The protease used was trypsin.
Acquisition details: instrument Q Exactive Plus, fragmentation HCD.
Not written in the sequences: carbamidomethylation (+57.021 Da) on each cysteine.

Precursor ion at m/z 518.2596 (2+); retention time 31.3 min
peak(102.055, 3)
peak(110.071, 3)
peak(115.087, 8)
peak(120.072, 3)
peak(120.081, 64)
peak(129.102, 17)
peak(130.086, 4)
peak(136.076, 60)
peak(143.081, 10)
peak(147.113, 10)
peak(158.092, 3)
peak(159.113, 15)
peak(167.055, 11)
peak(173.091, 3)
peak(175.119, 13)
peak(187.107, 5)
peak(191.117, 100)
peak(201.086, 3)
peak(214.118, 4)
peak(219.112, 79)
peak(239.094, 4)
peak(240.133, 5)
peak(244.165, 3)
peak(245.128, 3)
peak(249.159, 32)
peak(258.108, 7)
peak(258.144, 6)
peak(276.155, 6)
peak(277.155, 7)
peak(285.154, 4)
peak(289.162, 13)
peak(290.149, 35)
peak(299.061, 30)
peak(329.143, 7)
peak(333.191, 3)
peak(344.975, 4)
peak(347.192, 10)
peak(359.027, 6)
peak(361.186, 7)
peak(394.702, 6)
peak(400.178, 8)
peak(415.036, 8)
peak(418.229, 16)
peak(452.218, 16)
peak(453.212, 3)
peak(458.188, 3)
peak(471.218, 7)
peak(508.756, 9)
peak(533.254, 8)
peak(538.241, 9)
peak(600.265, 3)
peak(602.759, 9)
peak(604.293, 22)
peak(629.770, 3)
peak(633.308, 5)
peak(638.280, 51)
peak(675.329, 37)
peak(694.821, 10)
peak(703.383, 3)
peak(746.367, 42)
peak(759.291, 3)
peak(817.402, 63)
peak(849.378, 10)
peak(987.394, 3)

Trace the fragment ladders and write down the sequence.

At charge 2+, a precursor m/z of 518.2596 gives a neutral mass of 1034.505 Da.

We read the y series from the C-terminus, starting from water plus a proton (19.018):
y1 147.113: +128.095 = K
y2 276.155: +129.042 = E
y3 347.192: +71.037 = A
y4 418.229: +71.037 = A
y5 533.254: +115.025 = D
y6 604.293: +71.039 = A
y7 675.329: +71.036 = A
y8 746.367: +71.038 = A
y9 817.402: +71.035 = A
Beyond the last y ion, up to the whole peptide (MH+): 218.11 = a gap (could be A + F, in either order)

Reading the b ions from the N-terminus, with a proton (1.007) as the start:
b2 219.112: +218.105 = a gap (could be A + F, in either order)
b3 290.149: +71.037 = A
b4 361.186: +71.037 = A

These steps get as far as {218.105}AAAADAAEK, leaving the gaps open.

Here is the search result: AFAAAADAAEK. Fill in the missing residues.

218.105: AF, 218.106 by calculation
Whole peptide: calculated 1034.503 Da, measured 1034.505.

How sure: 99%
Interpreted peaks: {"imm(E)": 102.06, "internal-AA-CO": 115.09, "imm(F)": 120.08, "y1-H2O": 129.10, "y1-NH3": 130.09, "internal-AA": 143.08, "y1": 147.11, "internal-AE-CO": 173.09, "a2": 191.12, "internal-AE": 201.09, "internal-AAA": 214.12, "b2": 219.11, "internal-AAD": 258.11, "y2-H2O": 258.14, "y2": 276.16, "internal-AAAA": 285.15, "b3": 290.15, "internal-AAAD": 329.14, "a4": 333.19, "y3": 347.19, "b4": 361.19, "y4": 418.23, "y5": 533.25, "y6": 604.29, "y7": 675.33, "y8": 746.37, "y9": 817.40}